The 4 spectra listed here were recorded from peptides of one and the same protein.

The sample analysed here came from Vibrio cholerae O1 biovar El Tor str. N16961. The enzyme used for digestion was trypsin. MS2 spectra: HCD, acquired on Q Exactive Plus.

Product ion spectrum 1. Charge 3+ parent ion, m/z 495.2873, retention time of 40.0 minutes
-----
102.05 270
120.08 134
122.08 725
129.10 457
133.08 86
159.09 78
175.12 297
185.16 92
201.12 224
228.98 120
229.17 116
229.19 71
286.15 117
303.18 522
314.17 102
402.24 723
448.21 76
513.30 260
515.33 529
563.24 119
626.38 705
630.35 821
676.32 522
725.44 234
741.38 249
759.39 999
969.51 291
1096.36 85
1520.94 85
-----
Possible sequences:
#1 AKLEALVEDLVQR (0.95)
Explained peaks: 175.12 [y1] | 303.18 [y2] | 402.24 [y3] | 515.33 [y4] | 630.35 [y5] | 759.39 [y6] | 513.30 [b5] | 626.38 [b6] | 725.44 [b7] | 969.51 [b9] | 286.15 [y2-17] | 741.38 [y6-18] | 314.17 [internal LEA] | 102.05 [immonium E]

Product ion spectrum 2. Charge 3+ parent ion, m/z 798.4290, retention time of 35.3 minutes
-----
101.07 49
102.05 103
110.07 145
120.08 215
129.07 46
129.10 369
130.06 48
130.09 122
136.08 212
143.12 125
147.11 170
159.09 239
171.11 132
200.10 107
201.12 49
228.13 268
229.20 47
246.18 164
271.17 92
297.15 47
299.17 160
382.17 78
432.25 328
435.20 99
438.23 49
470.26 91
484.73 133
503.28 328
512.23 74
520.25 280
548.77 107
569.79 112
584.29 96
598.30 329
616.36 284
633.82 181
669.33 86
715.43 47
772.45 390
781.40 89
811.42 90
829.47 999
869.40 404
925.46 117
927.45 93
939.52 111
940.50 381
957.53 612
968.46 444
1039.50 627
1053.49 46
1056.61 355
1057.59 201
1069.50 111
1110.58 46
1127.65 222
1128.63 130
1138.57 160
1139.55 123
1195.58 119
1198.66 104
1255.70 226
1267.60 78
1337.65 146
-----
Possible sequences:
#1 KDVNPDEAVAVGAAVQGGVLAGEVK (0.99)
Explained peaks: 147.11 [y1] | 246.18 [y2] | 432.25 [y4] | 503.28 [y5] | 616.36 [y6] | 715.43 [y7] | 772.45 [y8] | 829.47 [y9] | 957.53 [y10] | 1056.61 [y11] | 1127.65 [y12] | 1198.66 [y13] | 1255.70 [y14] | 669.33 [b6] | 869.40 [b8] | 435.20 [b8(2+)] | 968.46 [b9] | 484.73 [b9(2+)] | 1039.50 [b10] | 520.25 [b10(2+)] | 1138.57 [b11] | 569.79 [b11(2+)] | 1195.58 [b12] | 598.30 [b12(2+)] | 633.82 [b13(2+)] | 1337.65 [b14] | 811.42 [b17(2+)] | 129.10 [y1-18] | 130.09 [y1-17] | 939.52 [y10-18] | 940.50 [y10-17] | 470.26 [y10-18(2+)] | 129.07 [internal GA] | 143.12 [internal AV-28] | 171.11 [internal AV] | 200.10 [internal GAA] | 228.13 [internal VQ] | 299.17 [internal AVQ] | 512.23 [internal PDEAV] | 101.07 [immonium Q] | 102.05 [immonium E]

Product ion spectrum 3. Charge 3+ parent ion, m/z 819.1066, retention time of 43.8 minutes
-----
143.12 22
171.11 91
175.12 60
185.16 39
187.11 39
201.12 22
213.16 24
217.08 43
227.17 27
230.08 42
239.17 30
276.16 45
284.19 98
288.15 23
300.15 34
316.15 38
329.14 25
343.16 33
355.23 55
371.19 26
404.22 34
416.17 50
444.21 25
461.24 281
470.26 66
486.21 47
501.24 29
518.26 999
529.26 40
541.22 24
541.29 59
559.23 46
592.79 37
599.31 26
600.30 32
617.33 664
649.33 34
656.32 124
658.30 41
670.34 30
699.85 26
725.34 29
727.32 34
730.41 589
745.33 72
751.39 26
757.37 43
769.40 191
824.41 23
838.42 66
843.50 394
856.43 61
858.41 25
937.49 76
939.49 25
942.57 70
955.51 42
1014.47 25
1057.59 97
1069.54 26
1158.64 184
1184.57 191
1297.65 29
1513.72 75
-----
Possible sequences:
#1 VALADADLSVNDITDVILVGGQTR (0.99)
Explained peaks: 175.12 [y1] | 276.16 [y2] | 404.22 [y3] | 461.24 [y4] | 518.26 [y5] | 617.33 [y6] | 730.41 [y7] | 843.50 [y8] | 942.57 [y9] | 1057.59 [y10] | 1158.64 [y11] | 171.11 [b2] | 284.19 [b3] | 355.23 [b4] | 470.26 [b5] | 541.29 [b6] | 656.32 [b7] | 769.40 [b8] | 856.43 [b9] | 955.51 [b10] | 1069.54 [b11] | 1184.57 [b12] | 1297.65 [b13] | 1513.72 [b15] | 501.24 [y5-17] | 600.30 [y6-17] | 751.39 [b8-18] | 838.42 [b9-18] | 937.49 [b10-18] | 143.12 [a2] | 185.16 [internal VI-28] | 187.11 [internal SV] | 201.12 [internal LS] | 213.16 [internal VI] | 217.08 [internal TD] | 227.17 [internal IL] | 230.08 [internal ND] | 300.15 [internal LAD] | 316.15 [internal DLS] | 329.14 [internal VND] | 343.16 [internal NDI] | 371.19 [internal ALAD] | 416.17 [internal SVND]

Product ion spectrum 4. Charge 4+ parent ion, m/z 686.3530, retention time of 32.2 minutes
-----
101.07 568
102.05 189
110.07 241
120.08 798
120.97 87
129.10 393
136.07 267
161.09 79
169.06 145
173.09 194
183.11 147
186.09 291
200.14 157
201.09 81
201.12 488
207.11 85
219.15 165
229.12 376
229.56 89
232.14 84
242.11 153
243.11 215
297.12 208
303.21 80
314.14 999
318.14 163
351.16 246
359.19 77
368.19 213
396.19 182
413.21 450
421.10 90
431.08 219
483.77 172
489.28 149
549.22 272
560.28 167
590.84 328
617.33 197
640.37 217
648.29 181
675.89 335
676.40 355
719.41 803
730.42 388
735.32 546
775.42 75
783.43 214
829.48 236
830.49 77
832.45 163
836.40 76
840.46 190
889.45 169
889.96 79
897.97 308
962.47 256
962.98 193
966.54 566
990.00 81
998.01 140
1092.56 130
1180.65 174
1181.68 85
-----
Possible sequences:
#1 ANQVFSTAEDNQSAVTIHVLQGERK (0.99)
Explained peaks: 303.21 [y2] | 489.28 [y4] | 617.33 [y5] | 730.42 [y6] | 829.48 [y7] | 966.54 [y8] | 483.77 [y8(2+)] | 590.84 [y10(2+)] | 640.37 [y11(2+)] | 675.89 [y12(2+)] | 719.41 [y13(2+)] | 783.43 [y14(2+)] | 840.46 [y15(2+)] | 897.97 [y16(2+)] | 998.01 [y18(2+)] | 186.09 [b2] | 314.14 [b3] | 413.21 [b4] | 560.28 [b5] | 129.10 [y1-18] | 889.45 [y16-17(2+)] | 169.06 [b2-17] | 297.12 [b3-17] | 396.19 [b4-17] | 173.09 [internal TA] | 183.11 [internal VT-18] | 201.09 [internal AE] | 201.12 [internal VT] | 243.11 [internal NQ] | 359.19 [internal SAVT] | 101.07 [immonium Q] | 102.05 [immonium E] | 110.07 [immonium H] | 120.08 [immonium F]

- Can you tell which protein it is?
  Chaperone protein DnaK (dnaK, O34241).

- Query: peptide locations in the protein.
  AKLEALVEDLVQR (302-314), VALADADLSVNDITDVILVGGQTR (321-344), KDVNPDEAVAVGAAVQGGVLAGEVK (362-386), ANQVFSTAEDNQSAVTIHVLQGERK (421-445).

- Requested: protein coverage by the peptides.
  In residues: 87 of 635, or 14%.